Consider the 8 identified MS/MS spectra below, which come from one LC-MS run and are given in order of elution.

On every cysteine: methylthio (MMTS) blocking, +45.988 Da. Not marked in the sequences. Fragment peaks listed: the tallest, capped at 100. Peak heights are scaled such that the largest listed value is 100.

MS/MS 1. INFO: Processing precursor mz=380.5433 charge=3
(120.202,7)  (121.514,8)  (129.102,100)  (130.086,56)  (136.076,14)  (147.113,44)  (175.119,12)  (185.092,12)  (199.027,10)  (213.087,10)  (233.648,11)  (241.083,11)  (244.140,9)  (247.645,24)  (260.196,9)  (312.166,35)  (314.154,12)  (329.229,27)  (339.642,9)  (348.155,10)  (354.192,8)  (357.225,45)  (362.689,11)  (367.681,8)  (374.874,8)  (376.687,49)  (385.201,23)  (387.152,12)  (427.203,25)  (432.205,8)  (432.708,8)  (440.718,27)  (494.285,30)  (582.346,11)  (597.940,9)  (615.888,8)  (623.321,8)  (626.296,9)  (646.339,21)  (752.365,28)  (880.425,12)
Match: RSIHEEQLK
Assignment confidence: high, 99%
Formula: C48H82N16O16
Backbone bonds with an ion: 7 of 8
Peak labels: y1-H2O at 129.102, y1-NH3 at 130.086, y1 at 147.113, b2 at 244.140, b4^2+ at 247.645, y2 at 260.196, b5^2+ at 312.166, a3 at 329.229, b3 at 357.225, b6-H2O^2+ at 367.681, b6^2+ at 376.687, internal EEQ at 387.152, b7-NH3^2+ at 432.205, b7-NH3^2+ isotope at 432.708, b7^2+ at 440.718, b4 at 494.285, b5 at 623.321, y5 at 646.339, b6 at 752.365, b7 at 880.425

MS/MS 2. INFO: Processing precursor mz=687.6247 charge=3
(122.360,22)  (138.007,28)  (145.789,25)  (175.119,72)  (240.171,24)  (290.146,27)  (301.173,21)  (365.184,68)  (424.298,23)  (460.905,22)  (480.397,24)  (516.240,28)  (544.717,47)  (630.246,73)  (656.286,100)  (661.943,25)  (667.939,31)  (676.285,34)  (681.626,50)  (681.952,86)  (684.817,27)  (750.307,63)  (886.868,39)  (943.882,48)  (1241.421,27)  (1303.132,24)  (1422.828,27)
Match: AYRDEDGHGSEDGRPEDR
Assignment confidence: fairly high, 90%
Formula: C81H121N29O35
Backbone bonds with an ion: 6 of 17
Peak labels: y1 at 175.119, y2 at 290.146, y6^2+ at 365.184, y4 at 516.240, b10^2+ at 544.717, y12^2+ at 656.286, parent-H2O^3+ at 681.626, parent-NH3^3+ at 681.952, b6 at 750.307, b17^2+ at 943.882

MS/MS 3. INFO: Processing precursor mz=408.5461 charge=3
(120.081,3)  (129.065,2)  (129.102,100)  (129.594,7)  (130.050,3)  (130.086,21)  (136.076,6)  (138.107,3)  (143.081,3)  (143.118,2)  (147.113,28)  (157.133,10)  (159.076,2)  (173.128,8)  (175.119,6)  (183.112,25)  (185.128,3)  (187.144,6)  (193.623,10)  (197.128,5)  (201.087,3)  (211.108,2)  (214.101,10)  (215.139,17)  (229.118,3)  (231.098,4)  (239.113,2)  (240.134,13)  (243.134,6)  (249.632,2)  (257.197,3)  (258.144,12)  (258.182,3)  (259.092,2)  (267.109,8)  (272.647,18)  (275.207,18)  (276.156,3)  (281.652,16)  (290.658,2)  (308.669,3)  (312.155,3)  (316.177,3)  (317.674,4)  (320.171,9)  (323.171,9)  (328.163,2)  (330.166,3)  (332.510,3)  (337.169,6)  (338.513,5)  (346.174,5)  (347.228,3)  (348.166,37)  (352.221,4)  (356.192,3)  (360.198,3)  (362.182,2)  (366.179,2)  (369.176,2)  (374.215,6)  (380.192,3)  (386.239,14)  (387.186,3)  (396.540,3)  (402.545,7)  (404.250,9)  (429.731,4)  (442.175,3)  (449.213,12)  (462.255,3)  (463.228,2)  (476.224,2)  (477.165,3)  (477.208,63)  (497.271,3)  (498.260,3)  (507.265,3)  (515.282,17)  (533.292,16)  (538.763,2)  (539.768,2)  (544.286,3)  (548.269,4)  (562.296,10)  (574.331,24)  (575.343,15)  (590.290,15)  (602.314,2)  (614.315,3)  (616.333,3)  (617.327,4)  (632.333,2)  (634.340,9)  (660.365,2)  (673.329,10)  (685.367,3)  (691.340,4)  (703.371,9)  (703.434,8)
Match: [Gln->pyro-Glu]-QVHELTEEKK
Assignment confidence: high, 99%
Formula: C53H86N14O19
Backbone bonds with an ion: 8 of 9
Peak labels: y1-H2O at 129.102, y2-NH3^2+ at 129.594, y1-NH3 at 130.086, y2^2+ at 138.107, y1 at 147.113, a2 at 183.112, internal LT-CO at 187.144, y3-H2O^2+ at 193.623, internal LT-H2O at 197.128, b2 at 211.108, internal LT at 215.139, internal TE at 231.098, internal HE-CO at 239.113, internal EL at 243.134, y2-H2O at 257.197, y4-H2O^2+ at 258.144, y2-NH3 at 258.182, internal EE at 259.092, internal HE at 267.109, y2 at 275.207, y5-H2O^2+ at 308.669, y5^2+ at 317.674, a3 at 320.171, b6-H2O^2+ at 337.169, y8^3+ at 338.513, b6^2+ at 346.174, b3 at 348.166, internal HEL-H2O at 362.182, internal VHE at 366.179, internal EEK-H2O at 369.176, y6^2+ at 374.215, internal HEL at 380.192, y3-H2O at 386.239, internal EEK at 387.186, parent-H2O^3+ at 402.545, y3 at 404.250, y7-H2O^2+ at 429.731, a4 at 449.213, b4 at 477.208, y8-H2O^2+ at 498.260, y8^2+ at 507.265, y4-H2O at 515.282, y4 at 533.292, a5 at 562.296, b5 at 590.290, y5-H2O at 616.333, y5 at 634.340, b6-H2O at 673.329, b6 at 691.340
Further peaks fit a co-eluting peptide: LKLDTVK/2 at m/z 408.76, with y3 at 347.228, y4 at 462.255, y5 at 575.343, y6 at 703.434

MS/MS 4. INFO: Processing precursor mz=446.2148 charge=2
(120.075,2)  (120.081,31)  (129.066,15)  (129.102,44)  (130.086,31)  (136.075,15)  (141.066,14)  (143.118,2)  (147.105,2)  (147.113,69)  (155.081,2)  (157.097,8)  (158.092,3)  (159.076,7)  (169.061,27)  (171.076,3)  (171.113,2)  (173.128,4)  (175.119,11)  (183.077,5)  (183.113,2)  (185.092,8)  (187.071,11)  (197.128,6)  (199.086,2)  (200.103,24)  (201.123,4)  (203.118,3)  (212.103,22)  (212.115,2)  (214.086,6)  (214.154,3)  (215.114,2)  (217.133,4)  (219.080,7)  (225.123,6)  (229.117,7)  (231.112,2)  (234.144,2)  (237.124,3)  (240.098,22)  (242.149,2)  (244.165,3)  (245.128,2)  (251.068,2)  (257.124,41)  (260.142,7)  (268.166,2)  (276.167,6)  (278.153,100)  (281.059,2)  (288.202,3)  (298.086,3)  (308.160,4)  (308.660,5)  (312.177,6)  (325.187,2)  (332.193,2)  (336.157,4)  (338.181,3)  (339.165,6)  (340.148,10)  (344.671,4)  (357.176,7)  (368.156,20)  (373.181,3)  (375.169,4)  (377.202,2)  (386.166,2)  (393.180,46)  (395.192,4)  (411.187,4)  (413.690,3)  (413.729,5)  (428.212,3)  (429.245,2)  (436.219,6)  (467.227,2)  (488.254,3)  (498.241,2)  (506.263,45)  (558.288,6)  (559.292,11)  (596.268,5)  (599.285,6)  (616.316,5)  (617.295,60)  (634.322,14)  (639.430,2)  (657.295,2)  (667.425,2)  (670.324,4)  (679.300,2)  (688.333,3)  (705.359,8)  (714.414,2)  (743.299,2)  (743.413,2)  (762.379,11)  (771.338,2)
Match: EGAQLDMK
Assignment confidence: high, 99%
Formula: C36H62N10O14S
Backbone bonds with an ion: 7 of 7
Peak labels: internal GA at 129.066, y1-H2O at 129.102, y1-NH3 at 130.086, y1 at 147.113, a2 at 159.076, b2-H2O at 169.061, b2 at 187.071, internal AQ at 200.103, internal LD-CO at 201.123, internal QL-CO at 214.154, internal LD at 229.117, b3-H2O at 240.098, internal QL at 242.149, internal GAQ at 257.124, y2-H2O at 260.142, y2 at 278.153, y5-H2O^2+ at 308.660, y6-NH3^2+ at 344.671, internal QLD at 357.176, b4-H2O at 368.156, y7-NH3^2+ at 373.181, y3-H2O at 375.169, b4 at 386.166, y3 at 393.180, internal AQLD at 428.212, y4-H2O at 488.254, y4 at 506.263, b6-H2O at 596.268, y5-H2O at 616.316, y5-NH3 at 617.295, y5 at 634.322, y6-NH3 at 688.333, y6 at 705.359, y7 at 762.379

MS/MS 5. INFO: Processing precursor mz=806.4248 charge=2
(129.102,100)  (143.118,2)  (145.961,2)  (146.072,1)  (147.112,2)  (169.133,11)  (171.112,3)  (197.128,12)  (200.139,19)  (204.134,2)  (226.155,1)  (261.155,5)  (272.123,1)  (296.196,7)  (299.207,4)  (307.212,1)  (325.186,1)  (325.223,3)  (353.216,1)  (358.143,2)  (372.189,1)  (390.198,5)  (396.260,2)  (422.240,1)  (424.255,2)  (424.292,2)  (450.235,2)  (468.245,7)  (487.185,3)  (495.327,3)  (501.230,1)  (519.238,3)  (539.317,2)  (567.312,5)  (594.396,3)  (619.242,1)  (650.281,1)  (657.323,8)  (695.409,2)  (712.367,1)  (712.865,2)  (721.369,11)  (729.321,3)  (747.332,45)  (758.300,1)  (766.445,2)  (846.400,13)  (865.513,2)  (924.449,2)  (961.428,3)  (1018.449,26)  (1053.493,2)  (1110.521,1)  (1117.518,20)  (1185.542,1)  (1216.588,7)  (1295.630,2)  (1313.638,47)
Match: VAKPVVGDVPMEEGGK
Assignment confidence: high, 99%
Formula: C70H118N18O23S
Backbone bonds with an ion: 14 of 15
Peak labels: y1-H2O at 129.102, a2 at 143.118, y1 at 147.112, internal PV-CO at 169.133, b2 at 171.112, internal PV at 197.128, internal AK at 200.139, y2 at 204.134, internal KP at 226.155, y3 at 261.155, internal VGD at 272.123, internal PVV at 296.196, b3 at 299.207, internal KPV at 325.223, internal PVVG at 353.216, internal PME at 358.143, y4-H2O at 372.189, y4 at 390.198, b4 at 396.260, b9-H2O^2+ at 424.255, internal KPVV at 424.292, internal PVVGD at 468.245, internal PMEE at 487.185, b5 at 495.327, y5-H2O at 501.230, y5 at 519.238, internal PVVGDV at 567.312, b6 at 594.396, y6 at 650.281, y13^2+ at 657.323, y14-H2O^2+ at 712.367, y14-H2O^2+ isotope at 712.865, y14^2+ at 721.369, y7-H2O at 729.321, y7 at 747.332, b8 at 766.445, y8 at 846.400, b9 at 865.513, y9 at 961.428, y10 at 1018.449, y11 at 1117.518, y12 at 1216.588, y13-H2O at 1295.630, y13 at 1313.638

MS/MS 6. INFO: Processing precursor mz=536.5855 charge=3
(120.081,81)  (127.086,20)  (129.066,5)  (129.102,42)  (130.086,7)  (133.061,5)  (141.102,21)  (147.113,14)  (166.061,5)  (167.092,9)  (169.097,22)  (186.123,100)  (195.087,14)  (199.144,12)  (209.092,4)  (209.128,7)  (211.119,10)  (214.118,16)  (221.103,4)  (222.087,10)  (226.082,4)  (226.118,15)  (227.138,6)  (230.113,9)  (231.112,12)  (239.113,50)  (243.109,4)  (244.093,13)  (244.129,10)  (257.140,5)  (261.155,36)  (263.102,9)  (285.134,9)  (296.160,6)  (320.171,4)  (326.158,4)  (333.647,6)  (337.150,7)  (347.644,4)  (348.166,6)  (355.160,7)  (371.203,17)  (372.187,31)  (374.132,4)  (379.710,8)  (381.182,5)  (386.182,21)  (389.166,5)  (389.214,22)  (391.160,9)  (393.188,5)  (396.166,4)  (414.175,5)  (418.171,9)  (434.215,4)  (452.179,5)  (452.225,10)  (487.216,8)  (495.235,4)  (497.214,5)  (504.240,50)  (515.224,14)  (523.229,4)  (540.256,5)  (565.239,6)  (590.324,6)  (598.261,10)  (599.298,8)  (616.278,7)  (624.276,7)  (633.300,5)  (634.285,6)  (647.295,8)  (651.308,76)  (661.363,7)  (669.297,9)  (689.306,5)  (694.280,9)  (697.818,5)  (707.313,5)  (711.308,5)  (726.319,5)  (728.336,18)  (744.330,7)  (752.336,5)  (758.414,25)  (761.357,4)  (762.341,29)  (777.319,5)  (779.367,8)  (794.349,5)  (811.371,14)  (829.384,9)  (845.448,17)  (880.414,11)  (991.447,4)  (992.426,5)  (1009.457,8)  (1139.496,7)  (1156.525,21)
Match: NVTHFETQFDQNK
Assignment confidence: high, 99%
Formula: C70H102N20O24
Backbone bonds with an ion: 11 of 12
Peak labels: imm F at 120.081, y1-H2O at 129.102, y1-NH3 at 130.086, y1 at 147.113, a2 at 186.123, internal TH-CO at 211.119, b2 at 214.118, internal TH-H2O at 221.103, internal TQ at 230.113, internal TH at 239.113, internal QN at 243.109, internal DQ at 244.093, y2-NH3 at 244.129, internal HF-CO at 257.140, y2 at 261.155, internal FD at 263.102, internal HF at 285.134, y5^2+ at 326.158, y3-H2O at 371.203, y3-NH3 at 372.187, y6-H2O^2+ at 381.182, internal THF at 386.182, y3 at 389.214, internal QFD at 391.160, internal HFE-H2O at 396.166, internal HFE at 414.175, b4-H2O at 434.215, b4 at 452.225, y4-NH3 at 487.216, y4 at 504.240, internal THFE at 515.224, b5 at 599.298, y5-H2O at 633.300, y5-NH3 at 634.285, y10^2+ at 647.295, y5 at 651.308, y11-NH3^2+ at 689.306, y11^2+ at 697.818, b6-NH3 at 711.308, b6 at 728.336, y6-H2O at 761.357, y6-NH3 at 762.341, y6 at 779.367, b7-H2O at 811.371, b7 at 829.384, y7 at 880.414, y8-H2O at 991.447, y8-NH3 at 992.426, y8 at 1009.457, y9-NH3 at 1139.496, y9 at 1156.525

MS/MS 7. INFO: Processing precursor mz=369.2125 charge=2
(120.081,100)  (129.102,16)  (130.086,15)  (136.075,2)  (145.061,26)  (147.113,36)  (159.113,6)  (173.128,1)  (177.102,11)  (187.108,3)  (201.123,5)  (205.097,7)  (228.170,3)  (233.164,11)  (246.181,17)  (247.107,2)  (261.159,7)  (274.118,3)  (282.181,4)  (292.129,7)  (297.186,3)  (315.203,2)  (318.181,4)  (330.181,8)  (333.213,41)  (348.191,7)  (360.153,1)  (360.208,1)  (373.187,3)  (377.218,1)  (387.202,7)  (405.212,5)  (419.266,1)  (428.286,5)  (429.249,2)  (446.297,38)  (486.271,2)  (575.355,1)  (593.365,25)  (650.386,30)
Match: SGFLSVK
Assignment confidence: high, 99%
Formula: C34H56N8O10
Backbone bonds with an ion: 6 of 6
Peak labels: imm F at 120.081, y1-H2O at 129.102, y1-NH3 at 130.086, b2 at 145.061, y1 at 147.113, internal SV-CO at 159.113, internal LS-CO at 173.128, internal GF-CO at 177.102, internal SV at 187.108, internal LS at 201.123, internal GF at 205.097, y2-H2O at 228.170, internal FL-CO at 233.164, y2 at 246.181, internal FL at 261.159, b3-H2O at 274.118, b3 at 292.129, y5^2+ at 297.186, y3-H2O at 315.203, internal GFL at 318.181, internal FLS-H2O at 330.181, y3 at 333.213, internal FLS at 348.191, parent-H2O^2+ at 360.208, a4 at 377.218, b4-H2O at 387.202, b4 at 405.212, y4-H2O at 428.286, y4 at 446.297, y5-H2O at 575.355, y5 at 593.365, y6 at 650.386

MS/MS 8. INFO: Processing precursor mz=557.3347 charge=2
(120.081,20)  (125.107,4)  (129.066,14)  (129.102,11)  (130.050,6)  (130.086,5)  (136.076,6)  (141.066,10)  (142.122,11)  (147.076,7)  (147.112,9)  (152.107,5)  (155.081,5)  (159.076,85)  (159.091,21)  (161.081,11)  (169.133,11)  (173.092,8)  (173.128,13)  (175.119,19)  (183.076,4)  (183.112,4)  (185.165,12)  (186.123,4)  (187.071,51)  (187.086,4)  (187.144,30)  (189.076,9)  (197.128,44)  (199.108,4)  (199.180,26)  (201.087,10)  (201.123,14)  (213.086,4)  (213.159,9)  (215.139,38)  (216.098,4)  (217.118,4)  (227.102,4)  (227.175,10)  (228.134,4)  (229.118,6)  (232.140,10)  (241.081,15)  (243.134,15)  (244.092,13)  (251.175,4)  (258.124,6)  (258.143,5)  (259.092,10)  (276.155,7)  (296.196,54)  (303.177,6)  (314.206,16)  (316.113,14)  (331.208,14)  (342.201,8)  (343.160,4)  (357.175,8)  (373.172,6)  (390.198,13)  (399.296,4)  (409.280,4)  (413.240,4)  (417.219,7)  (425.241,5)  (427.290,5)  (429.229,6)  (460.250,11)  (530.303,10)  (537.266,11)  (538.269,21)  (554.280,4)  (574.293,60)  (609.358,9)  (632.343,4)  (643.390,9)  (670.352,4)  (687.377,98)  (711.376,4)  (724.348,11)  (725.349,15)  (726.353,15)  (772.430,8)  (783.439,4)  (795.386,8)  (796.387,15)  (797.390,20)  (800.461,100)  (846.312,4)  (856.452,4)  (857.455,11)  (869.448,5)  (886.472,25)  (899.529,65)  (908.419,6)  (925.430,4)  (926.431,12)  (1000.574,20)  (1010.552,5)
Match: LTVLLNEVGR
Assignment confidence: high, 99%
Formula: C49H88N14O15
Backbone bonds with an ion: 9 of 9
Peak labels: internal TV-CO at 173.128, y1 at 175.119, internal TV-H2O at 183.112, internal VL-CO at 185.165, a2 at 187.144, b2-H2O at 197.128, internal LL-CO at 199.180, internal TV at 201.123, internal VL at 213.159, b2 at 215.139, internal NE-CO at 216.098, internal LL at 227.175, internal LN at 228.134, internal EV at 229.118, y2 at 232.140, internal NE at 244.092, b3-H2O at 296.196, b3 at 314.206, y3 at 331.208, internal NEV at 343.160, internal LNE at 357.175, a4 at 399.296, b4-H2O at 409.280, b4 at 427.290, y4 at 460.250, y5 at 574.293, y6-NH3 at 670.352, y6 at 687.377, y7-NH3 at 783.439, y7 at 800.461, y8 at 899.529, y9 at 1000.574

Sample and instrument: The sample was taken from Marchantia polymorpha. Proteolysis was carried out with trypsin. Spectra were recorded on Orbitrap Exploris 480 using HCD fragmentation.